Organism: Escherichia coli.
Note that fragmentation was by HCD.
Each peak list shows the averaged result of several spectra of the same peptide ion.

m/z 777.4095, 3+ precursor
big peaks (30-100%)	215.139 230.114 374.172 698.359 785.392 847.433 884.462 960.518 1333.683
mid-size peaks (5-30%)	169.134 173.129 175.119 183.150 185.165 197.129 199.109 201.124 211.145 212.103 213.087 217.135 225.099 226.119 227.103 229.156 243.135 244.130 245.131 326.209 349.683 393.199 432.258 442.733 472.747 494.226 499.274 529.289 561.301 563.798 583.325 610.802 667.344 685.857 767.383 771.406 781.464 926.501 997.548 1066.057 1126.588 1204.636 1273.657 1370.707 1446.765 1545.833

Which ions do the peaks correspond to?
y1 (175.12), y4 (432.26), y5 (561.30), y6 (698.36), y6++ (349.68), y7 (785.39), y7++ (393.20), y8 (884.46), y8++ (442.73), y9 (997.55), y9++ (499.27), y10 (1126.59), y10++ (563.80), y11 (1273.66), y12 (1370.71), y12++ (685.86), b2 (201.12), b7 (847.43), b8 (960.52), b9++ (529.29), b10 (1204.64), b11 (1333.68), b11++ (667.34), b12 (1446.77), b13 (1545.83), y7-H2O (767.38), a2 (173.13), precursor-H2O+++ (771.41), internal IP-CO (183.15), internal IP (211.15), internal EL-CO (215.14), internal PF-CO (217.14), internal SH (225.10), internal EL (243.14), internal PF (245.13), internal PFE (374.17)

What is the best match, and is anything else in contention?
SLVERFDIPFELVSHEGLSR
Confidence: 99%

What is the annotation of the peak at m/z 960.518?
At m/z 960.518 the ion is b8, which denotes the first 8 residues (SLVERFDI), charge 1+.

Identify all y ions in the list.
y1, y4, y5, y6, y7, y8, y9, y10, y11 and y12.

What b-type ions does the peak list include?
b2, b7, b8, b9, b10, b11, b12 and b13.